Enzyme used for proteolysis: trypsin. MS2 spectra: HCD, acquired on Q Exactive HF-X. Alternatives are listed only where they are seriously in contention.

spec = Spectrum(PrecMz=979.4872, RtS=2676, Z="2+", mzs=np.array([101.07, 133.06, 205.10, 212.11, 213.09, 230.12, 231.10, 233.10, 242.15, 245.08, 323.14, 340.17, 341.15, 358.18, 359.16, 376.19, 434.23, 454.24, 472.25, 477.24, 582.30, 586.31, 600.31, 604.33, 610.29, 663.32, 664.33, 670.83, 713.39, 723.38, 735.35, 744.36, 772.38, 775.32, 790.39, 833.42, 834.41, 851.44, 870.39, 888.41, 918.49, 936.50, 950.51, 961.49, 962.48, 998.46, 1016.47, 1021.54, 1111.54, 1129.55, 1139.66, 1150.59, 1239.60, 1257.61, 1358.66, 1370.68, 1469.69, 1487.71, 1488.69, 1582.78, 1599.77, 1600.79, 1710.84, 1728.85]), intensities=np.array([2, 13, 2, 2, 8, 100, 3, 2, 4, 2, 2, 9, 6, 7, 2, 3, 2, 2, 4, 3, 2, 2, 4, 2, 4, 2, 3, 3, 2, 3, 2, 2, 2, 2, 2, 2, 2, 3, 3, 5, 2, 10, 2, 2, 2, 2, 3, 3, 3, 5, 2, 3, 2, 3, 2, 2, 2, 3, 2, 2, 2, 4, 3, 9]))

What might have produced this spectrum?
ETDEDGKLGALQTELQPN [almost certain]

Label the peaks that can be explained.
230.12 -> y2, 133.06 -> y1, 340.17 -> y3-H2O, 1728.85 -> b16, 213.09 -> b2-H2O, 358.18 -> y3, 341.15 -> y3-NH3, 1129.55 -> b11, 888.41 -> b8, 242.15 -> LQ internal, 472.25 -> LQTE internal, 1600.79 -> b15, 600.31 -> y5, 1257.61 -> b12, 1016.47 -> b10, 1487.71 -> b14, 1111.54 -> b11-H2O, 1710.84 -> b16-H2O, 670.83 -> b13-H2O²⁺, 231.10 -> b2, 870.39 -> b8-H2O, 101.07 -> Q immonium, 775.32 -> b7, 735.35 -> b14-H2O²⁺, 454.24 -> y4-NH3, 744.36 -> b14²⁺, 1469.69 -> b14-H2O, 998.46 -> b10-H2O, 1239.60 -> b12-H2O, 212.11 -> y2-H2O, 582.30 -> y5-H2O, 1582.78 -> b15-H2O, 245.08 -> DE internal, 1358.66 -> b13

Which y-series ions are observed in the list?
y1, y2, y3 and y5.

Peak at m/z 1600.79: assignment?
Peak at m/z 1600.79, assigned b15: the first 15 residues (ETDEDGKLGALQTEL), charge 1+.

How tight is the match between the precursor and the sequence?
The error is +16.4 ppm, given a calculated m/z of 979.4711.